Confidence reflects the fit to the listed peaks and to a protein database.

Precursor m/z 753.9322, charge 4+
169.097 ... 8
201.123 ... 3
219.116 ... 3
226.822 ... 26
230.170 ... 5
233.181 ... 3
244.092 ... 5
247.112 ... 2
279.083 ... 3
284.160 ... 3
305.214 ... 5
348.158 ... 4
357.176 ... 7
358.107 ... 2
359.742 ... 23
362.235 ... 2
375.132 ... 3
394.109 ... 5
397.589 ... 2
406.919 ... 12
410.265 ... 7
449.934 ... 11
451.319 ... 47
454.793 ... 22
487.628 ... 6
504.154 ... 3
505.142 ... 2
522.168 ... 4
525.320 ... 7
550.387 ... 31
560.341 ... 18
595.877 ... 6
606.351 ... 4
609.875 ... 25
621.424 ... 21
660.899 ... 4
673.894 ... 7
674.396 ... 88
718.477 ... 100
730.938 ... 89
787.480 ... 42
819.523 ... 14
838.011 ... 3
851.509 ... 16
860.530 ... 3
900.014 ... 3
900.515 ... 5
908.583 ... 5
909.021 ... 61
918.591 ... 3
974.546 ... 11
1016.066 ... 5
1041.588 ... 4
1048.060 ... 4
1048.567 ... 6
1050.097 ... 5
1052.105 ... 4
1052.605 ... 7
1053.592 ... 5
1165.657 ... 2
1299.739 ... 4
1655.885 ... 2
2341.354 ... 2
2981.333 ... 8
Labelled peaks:
451.32 → y1 +K[TMTpro]
550.39 → y2 +V
621.42 → y3 +A
718.48 → y4 +P
359.74 → y4 2+
819.52 → y5 +T
410.27 → y5 2+
918.59 → y6 +V
362.24 → b1 +[TMTpro]-G
908.58 → b3 +NK[TMTpro]
454.79 → b3 2+
560.34 → b5 2+ +PN
609.88 → b6 2+ +V
674.40 → b7 2+ +E
730.94 → b8 2+ +L
787.48 → b9 2+ +I
851.51 → b10 2+ +Q
909.02 → b11 2+ +D
974.55 → b12 2+ +M
1048.06 → b13 2+ +M[Oxidation]
900.01 → b11-H2O 2+
900.52 → b11-NH3 2+
169.10 → int PA
201.12 → int VT
219.12 → int M[Oxidation]V-CO
244.09 → int QD
247.11 → int M[Oxidation]V
279.08 → int MM[Oxidation]
348.16 → int M[Oxidation]VT
357.18 → int IQD
375.13 → int QDM
394.11 → int DMM[Oxidation]
522.17 → int QDMM[Oxidation]
305.21 → cleaved tag
1048.57 → b13 2+ iso1
Best hit: [TMTpro]-GNK[TMTpro]PNVELIQDMM[Oxidation]VTPAVK[TMTpro] [moderate, 80%]; else [TMTpro]-GNK[TMTpro]PNVELIQDM[Oxidation]MVTPAVK[TMTpro] [very weak, 20%]
From protein: Cytochrome c domain-containing protein (Bd1611, Q6MML6); Residues: 28-46; Taxon: Bdellovibrio bacteriovorus

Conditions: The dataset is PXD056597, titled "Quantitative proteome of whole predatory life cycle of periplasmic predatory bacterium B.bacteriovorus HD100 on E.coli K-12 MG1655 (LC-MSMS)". Material from Bdellovibrio bacteriovorus HD100 was analysed. The sample was digested using trypsin. Analysis was carried out on Orbitrap Fusion Lumos.